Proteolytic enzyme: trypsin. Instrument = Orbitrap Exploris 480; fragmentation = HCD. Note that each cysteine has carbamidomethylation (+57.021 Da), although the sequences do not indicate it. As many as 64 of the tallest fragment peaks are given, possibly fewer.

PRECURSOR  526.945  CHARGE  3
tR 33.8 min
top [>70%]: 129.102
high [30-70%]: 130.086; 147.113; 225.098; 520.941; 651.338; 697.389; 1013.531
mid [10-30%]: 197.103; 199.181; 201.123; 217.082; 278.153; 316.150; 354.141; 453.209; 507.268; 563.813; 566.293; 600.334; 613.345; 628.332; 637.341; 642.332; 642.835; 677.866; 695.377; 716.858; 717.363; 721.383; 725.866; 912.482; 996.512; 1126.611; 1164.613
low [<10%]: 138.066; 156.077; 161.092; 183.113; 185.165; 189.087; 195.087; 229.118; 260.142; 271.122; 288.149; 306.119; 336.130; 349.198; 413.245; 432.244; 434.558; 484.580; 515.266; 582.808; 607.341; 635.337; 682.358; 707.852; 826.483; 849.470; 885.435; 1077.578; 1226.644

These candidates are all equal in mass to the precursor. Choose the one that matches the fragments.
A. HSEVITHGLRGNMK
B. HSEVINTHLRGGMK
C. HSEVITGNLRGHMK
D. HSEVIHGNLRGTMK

Option: C; peptide: HSEVITGNLRGHMK. Match counts for b and y ions: 16 for A, 15 for B, 19 for C and 15 for D.

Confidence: confident
Ion assignments:
- y1-H2O, 129.102
- y1-NH3, 130.086
- y1, 147.113
- SE-CO internal, 189.087
- GH internal, 195.087
- a2, 197.103
- EV-CO internal, 201.123
- SE internal, 217.082
- b2, 225.098
- EV internal, 229.118
- y2-H2O, 260.142
- y2, 278.153
- SEV internal, 316.150
- b3-H2O, 336.130
- b3, 354.141
- b4, 453.209
- y9^2+, 507.268
- prec-H2O^3+, 520.941
- y10^2+, 563.813
- b5, 566.293
- b11^2+, 582.808
- y11^2+, 613.345
- y5, 628.332
- b12-H2O^2+, 642.332
- b12-H2O^2+ isotope, 642.835
- b12^2+, 651.338
- y12^2+, 677.866
- b13-H2O^2+, 707.852
- b13^2+, 716.858
- b13^2+ isotope, 717.363
- y13^2+, 721.383
- y8, 912.482
- y9-NH3, 996.512
- y9, 1013.531
- y10, 1126.611
- b11, 1164.613